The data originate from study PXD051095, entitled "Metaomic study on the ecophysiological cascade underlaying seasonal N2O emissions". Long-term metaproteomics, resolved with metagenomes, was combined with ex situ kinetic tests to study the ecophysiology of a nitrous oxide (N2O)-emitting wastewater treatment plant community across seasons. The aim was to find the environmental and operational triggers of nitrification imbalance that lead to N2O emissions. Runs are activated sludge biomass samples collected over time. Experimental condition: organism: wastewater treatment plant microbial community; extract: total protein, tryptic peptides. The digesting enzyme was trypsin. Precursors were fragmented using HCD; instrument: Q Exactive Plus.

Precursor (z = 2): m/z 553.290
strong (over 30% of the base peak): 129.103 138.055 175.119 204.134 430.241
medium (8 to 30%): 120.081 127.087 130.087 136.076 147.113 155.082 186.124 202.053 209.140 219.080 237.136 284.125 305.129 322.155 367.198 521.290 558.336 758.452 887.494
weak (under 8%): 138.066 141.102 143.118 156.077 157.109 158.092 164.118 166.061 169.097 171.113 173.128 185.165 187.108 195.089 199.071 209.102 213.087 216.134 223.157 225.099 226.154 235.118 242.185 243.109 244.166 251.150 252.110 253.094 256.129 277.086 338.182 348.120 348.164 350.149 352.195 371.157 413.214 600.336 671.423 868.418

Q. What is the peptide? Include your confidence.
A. AM[+15.9949]ESLKPGTR (high, 99%)

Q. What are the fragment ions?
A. 155.082 b2-CH4SO; 157.109 y1-H2O; 158.092 y1-NH3; 175.119 y1; 219.080 b2; 256.129 PGT internal; 284.125 b3-CH4SO; 348.120 b3; 371.157 b4-CH4SO; 413.214 y4-NH3; 430.241 y4; 521.290 prec-CH4SO 2+; 558.336 y5; 671.423 y6; 758.452 y7; 887.494 y8

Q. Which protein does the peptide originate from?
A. Cytochrome c554 and c-prime (SAMN05216334_1552, A0A1H5YHA5, Nitrosomonas ureae), residues 52 to 61; it is shared, with other genes numbering 2.

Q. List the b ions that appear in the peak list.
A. b2 and b3.

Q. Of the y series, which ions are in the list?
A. y1, y4, y5, y6, y7 and y8.

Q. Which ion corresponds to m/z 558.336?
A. m/z: 558.336 | Ion: y5 | Description: the last 5 residues (KPGTR), charge 1+